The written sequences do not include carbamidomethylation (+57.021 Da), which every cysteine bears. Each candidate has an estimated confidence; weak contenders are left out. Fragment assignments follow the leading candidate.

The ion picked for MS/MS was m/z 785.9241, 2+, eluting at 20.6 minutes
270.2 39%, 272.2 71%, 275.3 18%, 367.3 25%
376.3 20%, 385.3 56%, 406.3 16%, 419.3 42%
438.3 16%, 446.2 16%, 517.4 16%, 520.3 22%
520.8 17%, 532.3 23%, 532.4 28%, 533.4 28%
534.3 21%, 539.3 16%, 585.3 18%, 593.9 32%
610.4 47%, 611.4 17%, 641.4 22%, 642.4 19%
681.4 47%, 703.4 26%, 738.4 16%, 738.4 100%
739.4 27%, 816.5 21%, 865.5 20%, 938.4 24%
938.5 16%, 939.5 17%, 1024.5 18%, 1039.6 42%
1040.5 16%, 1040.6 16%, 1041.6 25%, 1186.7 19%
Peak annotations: b3 272.2 | b4-H2O 367.3 | y4 376.3 | b4 385.3 | y11²⁺ 520.3 | b5 532.4 | y5 539.3 | y12²⁺ 593.9 | y6 610.4 | y6 isotope 611.4 | y13-H2O²⁺ 641.4 | y7 681.4 | b7-NH3 703.4 | y8 738.4 | y8 isotope 739.4 | y10 938.4 | y11 1039.6 | y11 isotope 1040.5 | y12 1186.7
Candidates:
- SAIIFTSLGAAYGTAK (almost certain, 99%)
Chemical formula: C72H115N17O22
Backbone bonds with an ion: 9 of 15
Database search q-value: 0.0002
Protein: V-type proton ATPase subunit c (VMA3, P25515)
Taxon: Saccharomyces cerevisiae
Measured neutral mass: 1569.834 Da
Order taken from the database: S1-I3, S7-L8, G13-K16

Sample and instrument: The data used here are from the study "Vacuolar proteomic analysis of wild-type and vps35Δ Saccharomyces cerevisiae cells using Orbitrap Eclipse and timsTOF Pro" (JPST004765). The material is from Saccharomyces cerevisiae. Vacuoles isolated from stationary-phase yeast cells; label-free LC-MS/MS acquired on Orbitrap Eclipse and timsTOF Pro for cross-validation. Digestion: trypsin. Low-resolution MS/MS; allow 0.5 m/z on fragment masses.